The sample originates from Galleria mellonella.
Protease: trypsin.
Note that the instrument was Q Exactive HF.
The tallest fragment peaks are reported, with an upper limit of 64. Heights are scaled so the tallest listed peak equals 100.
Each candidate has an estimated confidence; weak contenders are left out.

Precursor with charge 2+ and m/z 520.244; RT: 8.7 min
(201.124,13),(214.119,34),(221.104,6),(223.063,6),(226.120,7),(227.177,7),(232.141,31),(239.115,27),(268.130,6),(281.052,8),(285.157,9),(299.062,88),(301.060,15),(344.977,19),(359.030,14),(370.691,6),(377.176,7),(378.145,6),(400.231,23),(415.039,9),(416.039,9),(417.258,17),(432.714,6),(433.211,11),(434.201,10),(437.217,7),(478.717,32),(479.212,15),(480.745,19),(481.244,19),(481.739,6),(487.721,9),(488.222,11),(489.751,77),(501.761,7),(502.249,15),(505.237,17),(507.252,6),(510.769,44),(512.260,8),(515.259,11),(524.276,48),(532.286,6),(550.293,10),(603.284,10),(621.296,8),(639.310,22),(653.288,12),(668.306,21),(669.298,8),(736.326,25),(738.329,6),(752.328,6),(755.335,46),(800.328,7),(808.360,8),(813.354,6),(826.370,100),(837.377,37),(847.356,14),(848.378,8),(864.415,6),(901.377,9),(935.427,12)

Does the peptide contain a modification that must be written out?
No reportable modification.

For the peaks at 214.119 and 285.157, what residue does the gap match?
Gap of 71.038 observed, consistent with residue mass 71.037 for alanine (A).

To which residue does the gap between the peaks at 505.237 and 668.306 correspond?
Gap of 163.069 observed, consistent with residue mass 163.063 for tyrosine (Y).

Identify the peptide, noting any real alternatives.
NVASYASDGR
Posterior probability: 0.99

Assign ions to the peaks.
232.141 y2
434.201 y4
505.237 y5
668.306 y6
755.335 y7
826.370 y8
214.119 b2
285.157 b3
268.130 b3-NH3
847.356 b9-H2O

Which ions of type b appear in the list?
b2 and b3.